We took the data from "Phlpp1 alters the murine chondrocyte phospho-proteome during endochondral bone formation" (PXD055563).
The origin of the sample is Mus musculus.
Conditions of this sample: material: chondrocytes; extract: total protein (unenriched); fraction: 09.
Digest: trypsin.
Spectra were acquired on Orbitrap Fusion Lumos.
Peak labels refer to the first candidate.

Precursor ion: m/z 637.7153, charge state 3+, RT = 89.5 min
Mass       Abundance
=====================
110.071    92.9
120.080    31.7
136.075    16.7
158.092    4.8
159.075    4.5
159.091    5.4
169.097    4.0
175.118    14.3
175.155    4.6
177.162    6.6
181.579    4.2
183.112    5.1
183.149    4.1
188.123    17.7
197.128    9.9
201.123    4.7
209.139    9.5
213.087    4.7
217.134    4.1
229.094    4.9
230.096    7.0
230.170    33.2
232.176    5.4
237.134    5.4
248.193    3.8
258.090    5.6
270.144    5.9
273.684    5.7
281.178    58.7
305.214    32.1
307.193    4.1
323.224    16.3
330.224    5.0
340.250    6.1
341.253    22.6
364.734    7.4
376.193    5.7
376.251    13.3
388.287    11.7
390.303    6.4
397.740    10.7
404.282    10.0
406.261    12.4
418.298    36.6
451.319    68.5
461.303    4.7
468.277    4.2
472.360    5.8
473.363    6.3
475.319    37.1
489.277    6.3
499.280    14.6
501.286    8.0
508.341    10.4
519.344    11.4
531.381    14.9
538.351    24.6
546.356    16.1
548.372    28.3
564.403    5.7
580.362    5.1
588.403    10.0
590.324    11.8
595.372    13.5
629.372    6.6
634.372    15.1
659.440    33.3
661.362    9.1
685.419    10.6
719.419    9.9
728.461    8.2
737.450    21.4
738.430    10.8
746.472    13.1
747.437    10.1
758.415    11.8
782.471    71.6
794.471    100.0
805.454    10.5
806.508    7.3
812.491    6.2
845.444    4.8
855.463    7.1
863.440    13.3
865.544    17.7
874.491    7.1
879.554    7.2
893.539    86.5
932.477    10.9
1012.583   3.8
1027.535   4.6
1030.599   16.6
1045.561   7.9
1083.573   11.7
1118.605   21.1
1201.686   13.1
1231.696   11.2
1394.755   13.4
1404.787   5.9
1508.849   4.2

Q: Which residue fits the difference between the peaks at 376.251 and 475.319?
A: For a gap of 99.068, the match is valine (V), with residue mass 99.068.

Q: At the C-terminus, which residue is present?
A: The residue is lysine (K).

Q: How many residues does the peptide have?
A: A total of 12 residues.

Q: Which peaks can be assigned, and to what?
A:
794.471,b5
110.071,imm. H
893.539,b6
782.471,y4
451.319,y1
475.319,b2
305.214,tag ion
120.080,imm. F
538.351,y2
737.450,b4
865.544,a6
136.075,imm. Y
1030.599,b7
376.251,b1
685.419,y3
501.286,y6-NH3++
1012.583,b7-H2O

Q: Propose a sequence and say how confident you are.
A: [+304.2071]-AVYVGVHVPFSK[+304.2071]
Confidence: almost certain, 99%

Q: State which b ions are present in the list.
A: b1, b2, b4, b5, b6 and b7.

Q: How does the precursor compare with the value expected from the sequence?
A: Theory gives m/z 637.7164; the error is then -1.8 ppm.

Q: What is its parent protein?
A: Sodium bicarbonate cotransporter 3 (Slc4a7, Q8BTY2), residues 47 to 58.